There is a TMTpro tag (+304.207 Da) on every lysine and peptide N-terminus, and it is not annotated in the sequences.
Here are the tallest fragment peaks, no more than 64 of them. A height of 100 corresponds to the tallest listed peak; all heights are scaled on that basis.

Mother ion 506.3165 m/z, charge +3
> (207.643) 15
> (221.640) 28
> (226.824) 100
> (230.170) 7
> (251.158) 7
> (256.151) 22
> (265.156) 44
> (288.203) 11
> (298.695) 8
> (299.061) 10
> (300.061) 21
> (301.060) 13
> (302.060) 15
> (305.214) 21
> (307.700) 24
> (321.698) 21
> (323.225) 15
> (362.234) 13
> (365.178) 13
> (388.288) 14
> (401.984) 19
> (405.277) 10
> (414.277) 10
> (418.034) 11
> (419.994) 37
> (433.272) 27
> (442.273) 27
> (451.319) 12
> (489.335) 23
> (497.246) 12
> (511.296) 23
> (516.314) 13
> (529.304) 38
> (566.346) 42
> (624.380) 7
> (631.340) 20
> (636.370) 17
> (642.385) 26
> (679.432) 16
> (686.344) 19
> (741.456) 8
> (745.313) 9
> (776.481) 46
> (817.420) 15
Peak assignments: 566.346 is y2 +KD, 679.432 is y3 +L, 776.481 is y4 +P, 442.273 is b1 +H, 221.640 is b1^2, 529.304 is b2 +S, 265.156 is b2^2, 642.385 is b3 +L, 321.698 is b3^2, 741.456 is b4 +V, 511.296 is b2-H2O, 256.151 is b2-H2O^2, 624.380 is b3-H2O, 414.277 is a1, 305.214 is intact tag
Proposed sequence: HSLVPLKD - 0.99
PTMs: only the fixed ones
Calculated mass: 1515.9270 Da
Precursor error: +0.4 ppm
Protein match: Putative molybdopterin oxidoreductase (Bd1612, Q6MML5)
Cleavage: one end was not made by the enzyme

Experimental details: Proteolytic enzyme: trypsin. Mass spectrometer used: Orbitrap Fusion Lumos.